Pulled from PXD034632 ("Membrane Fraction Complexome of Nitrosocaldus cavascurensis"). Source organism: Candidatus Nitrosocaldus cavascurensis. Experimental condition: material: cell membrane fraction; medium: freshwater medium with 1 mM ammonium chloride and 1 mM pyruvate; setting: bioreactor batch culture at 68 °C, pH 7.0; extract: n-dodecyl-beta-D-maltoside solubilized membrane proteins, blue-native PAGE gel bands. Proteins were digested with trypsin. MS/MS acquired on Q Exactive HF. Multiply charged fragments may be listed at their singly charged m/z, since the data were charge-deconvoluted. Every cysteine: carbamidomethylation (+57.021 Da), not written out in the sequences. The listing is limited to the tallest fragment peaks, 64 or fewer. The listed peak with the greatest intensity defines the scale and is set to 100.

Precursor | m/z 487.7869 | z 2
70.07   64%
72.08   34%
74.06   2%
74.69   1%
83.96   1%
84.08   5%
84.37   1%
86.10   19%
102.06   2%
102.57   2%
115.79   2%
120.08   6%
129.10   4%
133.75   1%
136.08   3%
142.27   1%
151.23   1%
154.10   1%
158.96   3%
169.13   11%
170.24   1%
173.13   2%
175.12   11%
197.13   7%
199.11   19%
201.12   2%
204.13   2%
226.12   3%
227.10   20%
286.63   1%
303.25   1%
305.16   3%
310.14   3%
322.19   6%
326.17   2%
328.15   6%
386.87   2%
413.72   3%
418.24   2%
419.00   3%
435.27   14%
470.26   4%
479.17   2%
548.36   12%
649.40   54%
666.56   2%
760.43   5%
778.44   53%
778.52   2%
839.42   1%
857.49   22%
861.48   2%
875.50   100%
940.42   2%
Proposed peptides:
#1 VPETLLFR, probability 99%
PTMs: none
Chemical formula: C46H75N11O12
Calculated monoisotopic mass: 973.5597 Da
Error: -0.4 ppm
Backbone bonds with an ion: 7 of 7
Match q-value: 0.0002
Source protein: 3-isopropylmalate dehydratase large subunit (leuC, A0A2K5APJ3)
What each peak is: 70.07 -> imm(P); 72.08 -> imm(V); 74.06 -> imm(T); 86.10 -> imm(L/I); 102.06 -> imm(E); 120.08 -> imm(F); 169.13 -> a2; 175.12 -> y1; 197.13 -> b2; 199.11 -> PE-CO internal; 227.10 -> PE internal; 305.16 -> y2-NH3; 310.14 -> PET-H2O internal; 322.19 -> y2; 326.17 -> b3; 328.15 -> PET internal; 418.24 -> y3-NH3; 435.27 -> y3; 548.36 -> y4; 649.40 -> y5; 760.43 -> y6-H2O; 778.44 -> y6; 857.49 -> y7-H2O; 875.50 -> y7